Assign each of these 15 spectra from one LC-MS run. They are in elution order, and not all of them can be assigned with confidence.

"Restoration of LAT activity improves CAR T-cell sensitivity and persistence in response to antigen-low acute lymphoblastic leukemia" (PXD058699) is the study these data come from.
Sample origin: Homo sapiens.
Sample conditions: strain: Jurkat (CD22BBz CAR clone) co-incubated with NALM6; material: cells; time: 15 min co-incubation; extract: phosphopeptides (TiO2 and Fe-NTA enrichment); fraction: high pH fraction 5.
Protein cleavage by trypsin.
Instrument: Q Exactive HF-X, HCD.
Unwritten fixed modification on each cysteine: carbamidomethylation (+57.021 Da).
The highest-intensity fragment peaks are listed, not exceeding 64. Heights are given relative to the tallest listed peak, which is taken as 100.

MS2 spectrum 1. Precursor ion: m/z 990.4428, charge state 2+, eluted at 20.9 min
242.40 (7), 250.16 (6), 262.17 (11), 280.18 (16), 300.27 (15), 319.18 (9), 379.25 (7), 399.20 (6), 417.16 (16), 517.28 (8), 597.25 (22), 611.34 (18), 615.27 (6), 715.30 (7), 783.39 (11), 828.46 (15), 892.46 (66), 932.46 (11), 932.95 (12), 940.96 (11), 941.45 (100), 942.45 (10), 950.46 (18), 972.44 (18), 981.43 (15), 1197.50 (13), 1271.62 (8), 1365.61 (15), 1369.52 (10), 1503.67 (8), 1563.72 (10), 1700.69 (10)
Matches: {"SR[Label:13C(6)]S[Phospho]PTPQNQDGDTMVEK[Label:2H(4)]": 0.90}
Fragment assignments:
941.45  precursor-H3PO4(2+)
597.25  b5-H2O
611.34  y5
280.18  y2
417.16  b3
981.43  precursor-H2O(2+)
1365.61  y12
1197.50  b10
783.39  y7
262.17  y2-H2O
1563.72  y14
1700.69  b15
319.18  b3-H3PO4
1503.67  b14-H3PO4
517.28  b5-H3PO4
379.25  y3
615.27  b5
250.16  b2

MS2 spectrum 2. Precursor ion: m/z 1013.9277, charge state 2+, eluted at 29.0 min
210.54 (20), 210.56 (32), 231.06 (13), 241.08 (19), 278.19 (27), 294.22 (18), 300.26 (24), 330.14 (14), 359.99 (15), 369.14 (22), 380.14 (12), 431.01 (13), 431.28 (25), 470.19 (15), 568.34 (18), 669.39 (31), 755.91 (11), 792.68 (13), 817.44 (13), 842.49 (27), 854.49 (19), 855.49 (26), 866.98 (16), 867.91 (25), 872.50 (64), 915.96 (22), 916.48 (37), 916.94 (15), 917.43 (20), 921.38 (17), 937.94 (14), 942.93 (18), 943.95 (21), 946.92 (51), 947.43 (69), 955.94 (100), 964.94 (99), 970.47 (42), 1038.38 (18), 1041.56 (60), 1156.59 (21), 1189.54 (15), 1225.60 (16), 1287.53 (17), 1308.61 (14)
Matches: {"EEQT[Phospho]DTSDGESVTHHIR[Label:13C(6)]": 0.45, "EEQTDTS[Phospho]DGESVTHHIR[Label:13C(6)]": 0.40, "EEQTDT[Phospho]SDGESVTHHIR[Label:13C(6)]": 0.10}
The doubt is over which residue is modified.
Fragment assignments, assuming the first:
964.94  precursor-H3PO4(2+)
1041.56  y9
669.39  y5
855.49  y7
431.28  y3
369.14  b3-H2O
1156.59  y10
241.08  b2-H2O
568.34  y4
294.22  y2
1225.60  y11-H2O
470.19  b4-H3PO4

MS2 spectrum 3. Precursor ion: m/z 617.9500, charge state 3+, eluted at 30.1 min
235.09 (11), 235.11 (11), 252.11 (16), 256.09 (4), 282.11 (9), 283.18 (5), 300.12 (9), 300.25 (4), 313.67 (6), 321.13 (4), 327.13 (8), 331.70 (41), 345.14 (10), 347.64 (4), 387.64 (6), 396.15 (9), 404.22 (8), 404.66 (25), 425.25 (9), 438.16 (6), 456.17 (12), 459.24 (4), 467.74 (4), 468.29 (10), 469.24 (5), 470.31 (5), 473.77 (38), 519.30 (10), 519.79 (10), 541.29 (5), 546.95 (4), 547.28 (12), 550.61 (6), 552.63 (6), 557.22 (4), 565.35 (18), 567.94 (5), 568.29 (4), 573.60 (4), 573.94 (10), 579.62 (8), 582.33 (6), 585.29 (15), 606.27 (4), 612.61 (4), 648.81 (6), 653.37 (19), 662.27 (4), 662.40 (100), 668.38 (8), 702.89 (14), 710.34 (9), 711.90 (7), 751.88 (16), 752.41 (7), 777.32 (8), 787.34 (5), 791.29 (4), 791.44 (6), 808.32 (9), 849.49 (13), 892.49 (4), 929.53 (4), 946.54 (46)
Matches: {"NHS[Phospho]GS[Phospho]R[Label:13C(6)]TPPVALNSSR[Label:13C(6)]": 0.50, "NHS[Phospho]GSR[Label:13C(6)]T[Phospho]PPVALNSSR[Label:13C(6)]": 0.35}
The doubt is over which residue is modified.
Fragment assignments, assuming the first:
946.54  y9
473.77  y9(2+)
404.66  b7-H3PO4(2+)
653.37  y6
751.88  y14-H3PO4(2+)
252.11  b2
585.29  precursor-H3PO4(3+)
849.49  y8
235.09  b2-NH3
808.32  b7-H3PO4
425.25  y8(2+)
668.38  y13-H3PO4(2+)
582.33  y5
469.24  y4
321.13  b3-H3PO4
929.53  y9-NH3

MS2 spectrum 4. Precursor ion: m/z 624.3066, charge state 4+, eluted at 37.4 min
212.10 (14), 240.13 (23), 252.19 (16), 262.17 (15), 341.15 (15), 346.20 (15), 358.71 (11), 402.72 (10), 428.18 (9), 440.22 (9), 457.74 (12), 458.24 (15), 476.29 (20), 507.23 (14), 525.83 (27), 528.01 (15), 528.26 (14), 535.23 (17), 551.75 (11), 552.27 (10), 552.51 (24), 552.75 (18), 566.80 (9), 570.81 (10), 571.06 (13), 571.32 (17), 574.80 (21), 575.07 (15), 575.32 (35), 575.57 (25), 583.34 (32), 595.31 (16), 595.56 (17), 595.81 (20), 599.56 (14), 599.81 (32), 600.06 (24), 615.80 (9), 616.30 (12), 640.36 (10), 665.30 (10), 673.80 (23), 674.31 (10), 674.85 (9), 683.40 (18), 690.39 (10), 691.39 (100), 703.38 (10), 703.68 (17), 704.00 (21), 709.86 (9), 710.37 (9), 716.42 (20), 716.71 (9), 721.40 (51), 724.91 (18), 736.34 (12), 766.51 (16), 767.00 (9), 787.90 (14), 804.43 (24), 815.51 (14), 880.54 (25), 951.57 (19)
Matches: {"K[Label:2H(4)]ES[Phospho]K[Label:2H(4)]EEET[Phospho]SIDVAGK[Label:2H(4)]PNEVTK[Label:2H(4)]": 0.65, "K[Label:2H(4)]ES[Phospho]K[Label:2H(4)]EEETS[Phospho]IDVAGK[Label:2H(4)]PNEVTK[Label:2H(4)]": 0.35}
The doubt is over which residue is modified.
Fragment assignments, assuming the first:
691.39  y6
721.40  b6-H3PO4
599.81  precursor-H3PO4(4+)
583.34  y11(2+)
525.83  y10(2+)
880.54  y8
600.06  precursor-H3PO4(4+) iso1
673.80  b11-H3PO4(2+)
476.29  y9(2+)
951.57  y9
683.40  y13(2+)
724.91  y14-H3PO4(2+)
252.19  y2
262.17  b2
346.20  y6(2+)
341.15  int PNE
440.22  int PNEV

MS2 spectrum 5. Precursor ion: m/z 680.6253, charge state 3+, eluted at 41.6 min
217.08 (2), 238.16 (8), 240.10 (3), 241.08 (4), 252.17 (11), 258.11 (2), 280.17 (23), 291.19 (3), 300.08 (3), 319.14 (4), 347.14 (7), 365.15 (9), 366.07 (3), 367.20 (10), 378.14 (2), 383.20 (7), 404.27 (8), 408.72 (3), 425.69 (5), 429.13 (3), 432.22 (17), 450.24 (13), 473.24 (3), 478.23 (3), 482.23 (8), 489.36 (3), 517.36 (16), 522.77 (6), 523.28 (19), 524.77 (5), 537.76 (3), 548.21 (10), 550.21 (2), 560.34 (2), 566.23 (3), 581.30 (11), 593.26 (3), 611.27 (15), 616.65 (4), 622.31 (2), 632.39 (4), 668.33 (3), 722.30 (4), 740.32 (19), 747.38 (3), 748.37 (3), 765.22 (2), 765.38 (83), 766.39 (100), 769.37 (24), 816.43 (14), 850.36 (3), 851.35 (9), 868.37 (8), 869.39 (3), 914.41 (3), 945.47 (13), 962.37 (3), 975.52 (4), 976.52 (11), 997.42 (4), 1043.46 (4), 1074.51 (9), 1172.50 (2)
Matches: {"R[Label:13C(6)]QLLDS[Phospho]DEEQEEDEGR[Label:13C(6)]": 0.99}
Fragment assignments:
740.32  y6
517.36  b4
611.27  y5
816.43  b7-H3PO4
945.47  b8-H3PO4
367.20  y3
851.35  y7-NH3
1074.51  b9-H3PO4
482.23  y4
868.37  y7
238.16  y2
404.27  b3
425.69  y7-H2O(2+)
1043.46  b8
632.39  b5
997.42  y8
593.26  y5-H2O
914.41  b7
291.19  b2
408.72  b7-H3PO4(2+)
537.76  b9-H3PO4(2+)
850.36  y7-H2O
473.24  b8-H3PO4(2+)
489.36  a4
1172.50  b9

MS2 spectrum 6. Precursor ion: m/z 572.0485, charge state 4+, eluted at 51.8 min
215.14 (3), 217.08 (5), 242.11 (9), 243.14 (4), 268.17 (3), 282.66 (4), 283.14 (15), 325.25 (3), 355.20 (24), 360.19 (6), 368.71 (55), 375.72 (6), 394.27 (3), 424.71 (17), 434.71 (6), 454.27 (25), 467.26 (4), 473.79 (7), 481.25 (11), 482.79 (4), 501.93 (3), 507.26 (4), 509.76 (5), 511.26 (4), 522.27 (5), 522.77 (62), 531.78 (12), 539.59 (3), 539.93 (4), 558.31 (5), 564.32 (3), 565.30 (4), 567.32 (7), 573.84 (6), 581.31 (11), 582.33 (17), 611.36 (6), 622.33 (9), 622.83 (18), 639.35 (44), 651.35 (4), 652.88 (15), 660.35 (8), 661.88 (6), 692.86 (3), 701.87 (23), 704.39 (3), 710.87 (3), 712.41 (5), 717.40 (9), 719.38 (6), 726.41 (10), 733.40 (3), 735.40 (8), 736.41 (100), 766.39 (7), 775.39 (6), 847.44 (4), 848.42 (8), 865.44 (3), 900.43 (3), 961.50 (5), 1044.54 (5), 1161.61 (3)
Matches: {"R[Label:13C(6)]R[Label:13C(6)]S[Phospho]IQDLTVTGTEPGQVSSR[Label:13C(6)]": 0.99}
Fragment assignments:
736.41  y7
522.77  b8-H2O(2+)
368.71  y7(2+)
639.35  y6
454.27  y4
355.20  y3
701.87  b12-H2O(2+)
622.83  b10-H2O(2+)
424.71  b6(2+)
582.33  y5
283.14  int PGQ
531.78  b8(2+)
481.25  b7(2+)
581.31  b9(2+)
726.41  b13-H3PO4(2+)
622.33  y6-NH3
660.35  b11(2+)
848.42  b6
766.39  b13-H2O(2+)
360.19  y7-NH3(2+)
611.36  b11-H3PO4(2+)
775.39  b13(2+)
375.72  b6-H3PO4(2+)
661.88  b12-H3PO4(2+)
961.50  b7
1044.54  b8-H2O
565.30  y5-NH3
651.35  b11-H2O(2+)
282.66  y5-H2O(2+)
482.79  b8-H3PO4(2+)
847.44  y8-H2O
1161.61  b9
394.27  b3-H3PO4
564.32  y5-H2O
710.87  b12(2+)
215.14  int LT
733.40  b5
325.25  b2
268.17  y2
865.44  y8

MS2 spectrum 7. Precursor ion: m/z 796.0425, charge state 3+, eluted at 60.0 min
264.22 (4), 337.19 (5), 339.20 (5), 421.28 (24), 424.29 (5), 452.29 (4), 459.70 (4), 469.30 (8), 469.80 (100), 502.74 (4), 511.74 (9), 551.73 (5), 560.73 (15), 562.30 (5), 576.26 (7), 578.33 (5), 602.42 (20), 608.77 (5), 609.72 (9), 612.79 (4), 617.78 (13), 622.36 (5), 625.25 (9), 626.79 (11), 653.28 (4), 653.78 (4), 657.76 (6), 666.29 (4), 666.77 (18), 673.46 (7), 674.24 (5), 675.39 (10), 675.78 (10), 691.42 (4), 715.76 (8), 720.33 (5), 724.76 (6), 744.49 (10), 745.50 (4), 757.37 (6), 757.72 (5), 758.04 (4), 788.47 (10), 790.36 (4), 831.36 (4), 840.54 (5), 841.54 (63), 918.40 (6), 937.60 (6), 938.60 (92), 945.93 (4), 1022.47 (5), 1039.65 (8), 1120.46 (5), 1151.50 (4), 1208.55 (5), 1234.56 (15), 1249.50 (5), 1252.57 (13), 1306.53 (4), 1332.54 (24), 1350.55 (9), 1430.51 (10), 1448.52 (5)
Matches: {"K[Label:2H(4)]R[Label:13C(6)]ES[Phospho]ES[Phospho]ESDETPPAAPQLIK[Label:2H(4)]": 0.90, "K[Label:2H(4)]R[Label:13C(6)]ES[Phospho]ESES[Phospho]DETPPAAPQLIK[Label:2H(4)]": 0.05}
The doubt is over which residue is modified.
Fragment assignments, assuming the first:
469.80  y9(2+)
938.60  y9
841.54  y8
421.28  y8(2+)
602.42  y5
560.73  b9-H3PO4(2+)
744.49  y7
1430.51  b11-H2O
675.78  b11-H3PO4(2+)
1350.55  b11-H3PO4
625.25  b10-H3PO4(2+)
609.72  b9(2+)
715.76  b11-H2O(2+)
1039.65  y10
673.46  y6
918.40  b7-H3PO4
724.76  b11(2+)
339.20  int PQL
674.24  b10(2+)
622.36  b5-H3PO4
1249.50  b10-H3PO4
562.30  int PPAAPQ
578.33  int PAAPQL
424.29  b3
1120.46  b9-H3PO4
720.33  b5
337.19  int PPAA
1448.52  b11
452.29  int PQLI
264.22  y2
459.70  b7-H3PO4(2+)
790.36  precursor-NH3(3+)

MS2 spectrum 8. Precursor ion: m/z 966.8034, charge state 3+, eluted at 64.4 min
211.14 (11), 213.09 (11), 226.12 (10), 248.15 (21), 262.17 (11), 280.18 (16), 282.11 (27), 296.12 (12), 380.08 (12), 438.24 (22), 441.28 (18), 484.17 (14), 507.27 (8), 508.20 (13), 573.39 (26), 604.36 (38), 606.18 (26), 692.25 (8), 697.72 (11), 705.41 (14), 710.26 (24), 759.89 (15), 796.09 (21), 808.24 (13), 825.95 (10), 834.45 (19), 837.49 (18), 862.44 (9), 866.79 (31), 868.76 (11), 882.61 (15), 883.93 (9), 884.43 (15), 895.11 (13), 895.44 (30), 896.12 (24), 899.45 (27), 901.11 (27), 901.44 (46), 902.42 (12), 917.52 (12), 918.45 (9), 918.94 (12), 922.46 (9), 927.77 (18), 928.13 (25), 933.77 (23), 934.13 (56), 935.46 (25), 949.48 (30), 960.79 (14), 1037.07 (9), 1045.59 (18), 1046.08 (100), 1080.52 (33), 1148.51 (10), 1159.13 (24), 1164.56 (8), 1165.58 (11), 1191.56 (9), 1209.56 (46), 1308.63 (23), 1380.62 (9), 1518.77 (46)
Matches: {"DS[Phospho]PDSPEPPNK[Label:2H(4)]K[Label:2H(4)]PLVEMDETPQVEK[Label:2H(4)]": 0.55, "DSPDS[Phospho]PEPPNK[Label:2H(4)]K[Label:2H(4)]PLVEMDETPQVEK[Label:2H(4)]": 0.45}
The doubt is over which residue is modified.
Fragment assignments, assuming the first:
1046.08  y18(2+)
934.13  precursor-H3PO4(3+)
1209.56  y10
1518.77  y13
901.44  b16-NH3(2+)
604.36  y5
1080.52  y9
949.48  y8
282.11  b3-H3PO4
573.39  int PPNK[Label:2H(4)]K[Label:2H(4)]
1159.13  y20(2+)
710.26  b7-H3PO4
1308.63  y11
834.45  y7
441.28  int PPNK[Label:2H(4)]
280.18  y2
759.89  y13(2+)
960.79  precursor-H2O(3+)
484.17  b5-H3PO4
705.41  y6
808.24  b7
380.08  b3
262.17  y2-H2O
211.14  int PL
213.09  int PD
226.12  int PQ
825.95  y14(2+)
1380.62  b12
1191.56  y10-H2O
1037.07  y18-H2O(2+)

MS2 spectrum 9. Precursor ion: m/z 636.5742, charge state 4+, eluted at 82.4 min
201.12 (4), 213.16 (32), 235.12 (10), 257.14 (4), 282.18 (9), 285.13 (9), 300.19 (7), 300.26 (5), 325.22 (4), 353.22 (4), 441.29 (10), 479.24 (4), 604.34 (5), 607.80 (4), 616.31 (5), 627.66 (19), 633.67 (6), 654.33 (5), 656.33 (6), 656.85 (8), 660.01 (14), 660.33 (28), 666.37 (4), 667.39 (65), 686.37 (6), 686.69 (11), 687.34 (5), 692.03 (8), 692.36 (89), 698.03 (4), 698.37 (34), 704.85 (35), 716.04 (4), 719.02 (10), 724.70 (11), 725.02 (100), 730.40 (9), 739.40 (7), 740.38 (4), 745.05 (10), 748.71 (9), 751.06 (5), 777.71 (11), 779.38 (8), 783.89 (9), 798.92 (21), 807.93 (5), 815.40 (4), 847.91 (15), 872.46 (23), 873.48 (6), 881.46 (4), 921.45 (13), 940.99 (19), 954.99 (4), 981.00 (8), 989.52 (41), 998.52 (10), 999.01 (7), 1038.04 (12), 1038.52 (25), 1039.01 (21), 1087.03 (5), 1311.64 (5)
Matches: {"VLSAPPHFHFGQTNR[Label:13C(6)]T[Phospho]PEFLR[Label:13C(6)]": 0.80, "VLSAPPHFHFGQT[Phospho]NR[Label:13C(6)]TPEFLR[Label:13C(6)]": 0.20}
The doubt is over which residue is modified.
Fragment assignments, assuming the first:
725.02  y17(3+)
667.39  y5
989.52  y16-H3PO4(2+)
213.16  b2
872.46  y14-H3PO4(2+)
798.92  y13-H3PO4(2+)
940.99  y15-H3PO4(2+)
847.91  y13(2+)
921.45  y14(2+)
1038.04  y17-H3PO4(2+)
777.71  y19(3+)
235.12  int PH
441.29  y3
282.18  b3-H2O
748.71  y18(3+)
730.40  y12-H3PO4(2+)
285.13  int HF
779.38  y12(2+)
300.19  b3
1087.03  y17(2+)
257.14  int HF-CO
815.40  y20(3+)
353.22  b4-H2O
479.24  int PPHF
201.12  int LS

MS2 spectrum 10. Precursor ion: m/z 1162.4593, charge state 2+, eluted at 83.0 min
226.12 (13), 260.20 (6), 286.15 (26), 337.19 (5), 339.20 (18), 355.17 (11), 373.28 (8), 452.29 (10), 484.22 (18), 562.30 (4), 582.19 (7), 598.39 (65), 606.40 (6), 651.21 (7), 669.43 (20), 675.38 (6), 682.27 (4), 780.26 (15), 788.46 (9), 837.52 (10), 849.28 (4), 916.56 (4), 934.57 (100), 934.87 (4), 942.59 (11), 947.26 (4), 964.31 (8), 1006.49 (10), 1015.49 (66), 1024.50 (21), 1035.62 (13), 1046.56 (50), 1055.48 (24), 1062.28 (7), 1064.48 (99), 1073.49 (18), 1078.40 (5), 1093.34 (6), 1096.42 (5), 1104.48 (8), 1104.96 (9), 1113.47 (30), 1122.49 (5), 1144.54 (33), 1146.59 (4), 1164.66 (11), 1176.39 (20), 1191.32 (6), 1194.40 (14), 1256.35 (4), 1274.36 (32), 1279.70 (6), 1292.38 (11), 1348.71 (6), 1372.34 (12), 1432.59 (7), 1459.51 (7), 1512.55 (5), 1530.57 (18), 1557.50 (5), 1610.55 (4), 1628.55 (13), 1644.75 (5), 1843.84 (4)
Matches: {"RES[Phospho]ES[Phospho]ES[Phospho]DETPPAAPQLIK": 0.98}
Fragment assignments:
934.57  y9
598.39  y5
1113.47  precursor-H3PO4(2+)
286.15  b2
669.43  y6
339.20  int PQL
484.22  b4-H3PO4
780.26  b6-H3PO4
1035.62  y10
226.12  int PQ
1628.55  b14-H3PO4
1372.34  b10-H2O
1164.66  y11
355.17  b3-H3PO4
1292.38  b10-H3PO4
837.52  y8
452.29  int PQLI
373.28  y3
1062.28  b8-H3PO4
651.21  b5-H3PO4
582.19  b4
1191.32  b9-H3PO4
1348.71  y13-H3PO4
1279.70  y12
260.20  y2
337.19  int PPAA
1644.75  y15-H3PO4
562.30  int PPAAPQ
947.26  b7-H3PO4

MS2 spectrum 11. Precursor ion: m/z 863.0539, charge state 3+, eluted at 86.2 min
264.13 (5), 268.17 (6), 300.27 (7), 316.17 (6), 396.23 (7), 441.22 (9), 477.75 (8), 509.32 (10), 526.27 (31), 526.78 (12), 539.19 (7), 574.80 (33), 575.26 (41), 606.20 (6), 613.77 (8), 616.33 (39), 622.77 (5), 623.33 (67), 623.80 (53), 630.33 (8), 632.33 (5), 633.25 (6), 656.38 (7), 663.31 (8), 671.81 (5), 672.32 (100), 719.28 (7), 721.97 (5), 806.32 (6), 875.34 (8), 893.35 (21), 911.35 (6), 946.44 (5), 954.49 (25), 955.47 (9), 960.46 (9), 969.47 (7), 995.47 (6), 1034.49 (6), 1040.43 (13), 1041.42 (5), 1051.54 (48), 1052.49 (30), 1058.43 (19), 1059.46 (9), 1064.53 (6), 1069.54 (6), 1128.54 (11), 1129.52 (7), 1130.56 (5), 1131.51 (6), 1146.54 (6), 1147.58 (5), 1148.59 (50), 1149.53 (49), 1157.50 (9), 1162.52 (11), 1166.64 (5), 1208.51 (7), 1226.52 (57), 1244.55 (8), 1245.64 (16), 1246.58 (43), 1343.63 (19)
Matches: {"IPM[Oxidation]T[Phospho]PTSSFVSPPPPTAS[Phospho]PHSNR[Label:13C(6)]": 0.65, "IPM[Oxidation]T[Phospho]PTSSFVSPPPPT[Phospho]ASPHSNR[Label:13C(6)]": 0.10, "IPM[Oxidation]TPT[Phospho]SSFVSPPPPTAS[Phospho]PHSNR[Label:13C(6)]": 0.05}
The doubt is over which residue is modified.
Fragment assignments, assuming the first:
672.32  y12(2+)
623.33  y12-H3PO4(2+)
1226.52  b11-H2O
623.80  y11(2+)
1148.59  y11-H3PO4
1149.53  y10
1051.54  y10-H3PO4
1246.58  y11
575.26  y10(2+)
616.33  y5
574.80  y11-H3PO4(2+)
526.27  y10-H3PO4(2+)
954.49  y9-H3PO4
893.35  b8-H2O
1058.43  b9
1343.63  y12
1245.64  y12-H3PO4
1040.43  b9-H2O
1157.50  b10
441.22  b4-H3PO4
960.46  b9-H3PO4
1244.55  b11
477.75  y9-H3PO4(2+)
663.31  y12-H2O(2+)
719.28  b6-H2O
539.19  b4
1131.51  y10-H2O
1146.54  b11-H3PO4
806.32  b7-H2O
911.35  b8

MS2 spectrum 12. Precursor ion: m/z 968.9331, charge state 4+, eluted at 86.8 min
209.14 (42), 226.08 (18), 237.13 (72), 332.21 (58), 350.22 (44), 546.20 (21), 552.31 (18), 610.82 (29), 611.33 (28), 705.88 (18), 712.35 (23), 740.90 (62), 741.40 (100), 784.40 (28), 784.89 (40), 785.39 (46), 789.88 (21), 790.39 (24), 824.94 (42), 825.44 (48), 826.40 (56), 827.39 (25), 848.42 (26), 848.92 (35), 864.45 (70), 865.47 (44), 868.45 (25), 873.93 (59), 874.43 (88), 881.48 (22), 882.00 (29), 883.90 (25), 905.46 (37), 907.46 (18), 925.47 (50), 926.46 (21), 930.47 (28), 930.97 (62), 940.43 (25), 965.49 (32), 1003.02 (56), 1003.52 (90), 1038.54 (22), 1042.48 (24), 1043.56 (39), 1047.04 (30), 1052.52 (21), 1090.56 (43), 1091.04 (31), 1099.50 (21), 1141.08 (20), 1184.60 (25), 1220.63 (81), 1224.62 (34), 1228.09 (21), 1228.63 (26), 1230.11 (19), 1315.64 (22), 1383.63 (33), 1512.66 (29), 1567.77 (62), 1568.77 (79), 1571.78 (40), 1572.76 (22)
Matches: {"R[Label:13C(6)]TS[Phospho]DPSAAVNHVSSTTSLGENYEDDDLVNSDEVMK[Label:2H(4)]": 0.35, "R[Label:13C(6)]T[Phospho]SDPSAAVNHVSSTTSLGENYEDDDLVNSDEVMK[Label:2H(4)]": 0.20, "R[Label:13C(6)]TSDPS[Phospho]AAVNHVSSTTSLGENYEDDDLVNSDEVMK[Label:2H(4)]": 0.10, "R[Label:13C(6)]TSDPSAAVNHVS[Phospho]STTSLGENYEDDDLVNSDEVMK[Label:2H(4)]": 0.05}
The doubt is over which residue is modified.
Fragment assignments, assuming the first:
826.40  y7
925.47  y8
1383.63  y12
1512.66  y13
940.43  b18-H2O(2+)
883.90  b17-H2O(2+)
1042.48  b20(2+)
712.35  y6
1038.54  y9
1099.50  b21(2+)
546.20  b4
907.46  y8-H2O

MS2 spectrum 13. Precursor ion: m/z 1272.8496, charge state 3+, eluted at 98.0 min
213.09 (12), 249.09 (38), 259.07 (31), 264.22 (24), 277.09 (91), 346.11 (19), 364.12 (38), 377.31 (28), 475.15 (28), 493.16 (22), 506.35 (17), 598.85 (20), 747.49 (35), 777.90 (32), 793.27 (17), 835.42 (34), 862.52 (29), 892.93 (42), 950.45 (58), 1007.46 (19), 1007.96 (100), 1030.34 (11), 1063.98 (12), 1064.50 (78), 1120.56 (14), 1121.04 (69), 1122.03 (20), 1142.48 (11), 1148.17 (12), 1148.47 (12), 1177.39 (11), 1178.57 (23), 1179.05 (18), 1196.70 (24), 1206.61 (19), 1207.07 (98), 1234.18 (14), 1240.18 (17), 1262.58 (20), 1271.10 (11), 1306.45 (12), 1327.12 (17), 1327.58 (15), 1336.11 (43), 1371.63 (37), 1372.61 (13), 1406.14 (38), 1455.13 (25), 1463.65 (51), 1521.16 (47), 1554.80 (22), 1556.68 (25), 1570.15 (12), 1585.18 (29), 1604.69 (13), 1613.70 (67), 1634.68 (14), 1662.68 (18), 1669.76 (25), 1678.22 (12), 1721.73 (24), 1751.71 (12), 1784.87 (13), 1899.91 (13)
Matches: {"M[Oxidation]ESEGGADDS[Phospho]AEEGDLLDDDDNEDR[Label:13C(6)]GDDQLELIK[Label:2H(4)]": 0.99}
Fragment assignments:
1007.96  y17(2+)
1207.07  y21(2+)
277.09  b2
1064.50  y18(2+)
1121.04  y19(2+)
1613.70  y30-H3PO4(2+)
950.45  y16(2+)
1463.65  y26-H3PO4(2+)
1521.16  y27-H3PO4(2+)
1336.11  y23(2+)
892.93  y15(2+)
1406.14  y25-H3PO4(2+)
249.09  a2
364.12  b3
1371.63  y24(2+)
747.49  y6
835.42  y14(2+)
777.90  y13(2+)
259.07  b2-H2O
1585.18  y29-H3PO4(2+)
862.52  y7
475.15  b4-H2O
377.31  y3
1455.13  y25(2+)
1556.68  y28-H3PO4(2+)
1196.70  y10
264.22  y2
1554.80  y13
493.16  b4
598.85  y10(2+)
1262.58  y22-H2O(2+)
346.11  b3-H2O
793.27  b8
506.35  y4
1240.18  precursor-H3PO4(3+)
1784.87  y15
213.09  b2-CH4SO
1678.22  y31-H3PO4(2+)
1306.45  b13-H3PO4
1570.15  y27(2+)
1177.39  b12-H3PO4

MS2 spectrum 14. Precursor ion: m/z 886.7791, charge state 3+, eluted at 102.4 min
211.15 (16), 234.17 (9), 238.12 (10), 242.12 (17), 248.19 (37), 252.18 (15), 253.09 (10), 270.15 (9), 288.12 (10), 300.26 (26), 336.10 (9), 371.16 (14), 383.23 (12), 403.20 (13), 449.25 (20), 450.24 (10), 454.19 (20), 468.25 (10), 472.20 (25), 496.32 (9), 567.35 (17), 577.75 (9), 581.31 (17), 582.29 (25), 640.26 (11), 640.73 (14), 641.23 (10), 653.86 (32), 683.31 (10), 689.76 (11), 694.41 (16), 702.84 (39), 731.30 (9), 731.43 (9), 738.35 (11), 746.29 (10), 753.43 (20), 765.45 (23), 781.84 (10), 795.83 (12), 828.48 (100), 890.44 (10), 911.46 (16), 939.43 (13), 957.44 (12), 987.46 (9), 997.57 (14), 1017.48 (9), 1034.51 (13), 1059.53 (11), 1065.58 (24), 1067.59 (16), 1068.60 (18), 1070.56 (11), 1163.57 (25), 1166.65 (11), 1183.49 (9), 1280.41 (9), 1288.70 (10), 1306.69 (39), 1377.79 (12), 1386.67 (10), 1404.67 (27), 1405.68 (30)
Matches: {"ADTTTPTPTAILAPGSPAS[Phospho]PPGSLEPK[Label:2H(4)]": 0.90}
Fragment assignments:
828.48  y8
1306.69  y14-H3PO4
702.84  y14(2+)
248.19  y2
653.86  y14-H3PO4(2+)
1405.68  y14 iso1
1404.67  y14
472.20  b5-H2O
1163.57  y11
582.29  y11(2+)
1065.58  y11-H3PO4
449.25  y9-H3PO4(2+)
242.12  int PGS
567.35  int PTAILA
371.16  b4-H2O
939.43  b10-H2O
383.23  int PTAI
957.44  b10
738.35  y15(2+)
468.25  int PTPTA
288.12  b3
1386.67  y14-H2O
731.43  y7
270.15  int PTA
336.10  int PAS[Phospho]

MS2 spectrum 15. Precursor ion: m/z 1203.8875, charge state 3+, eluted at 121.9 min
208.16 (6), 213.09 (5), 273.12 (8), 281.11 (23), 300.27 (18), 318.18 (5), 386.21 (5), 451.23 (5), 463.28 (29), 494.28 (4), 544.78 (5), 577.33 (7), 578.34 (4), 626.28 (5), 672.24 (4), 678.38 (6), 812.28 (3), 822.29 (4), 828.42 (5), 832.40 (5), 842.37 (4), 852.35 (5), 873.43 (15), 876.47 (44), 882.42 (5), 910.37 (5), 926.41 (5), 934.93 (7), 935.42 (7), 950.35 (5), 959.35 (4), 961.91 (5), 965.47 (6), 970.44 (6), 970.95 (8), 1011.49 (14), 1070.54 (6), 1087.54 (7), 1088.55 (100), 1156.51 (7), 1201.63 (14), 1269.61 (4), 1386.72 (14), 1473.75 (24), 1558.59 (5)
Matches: {"YTLENK[Label:2H(4)]EEGSLS[Phospho]DTEADAVSGQLPDPTTNPSAGK[Label:2H(4)]": 0.35, "YTLENK[Label:2H(4)]EEGS[Phospho]LSDTEADAVSGQLPDPTTNPSAGK[Label:2H(4)]": 0.35, "YTLENK[Label:2H(4)]EEGSLSDT[Phospho]EADAVSGQLPDPTTNPSAGK[Label:2H(4)]": 0.20}
The doubt is over which residue is modified.
Fragment assignments, assuming the first:
1088.55  y11
876.47  y9
463.28  y5
1473.75  y15
1011.49  b8
1386.72  y14
1201.63  y12
273.12  int SGQ
577.33  y6
934.93  b17-H3PO4(2+)
678.38  y7
1070.54  y11-H2O
970.44  b18-H3PO4(2+)
208.16  y2
213.09  int PD
544.78  y11(2+)
386.21  int SGQL
626.28  int PDPTTN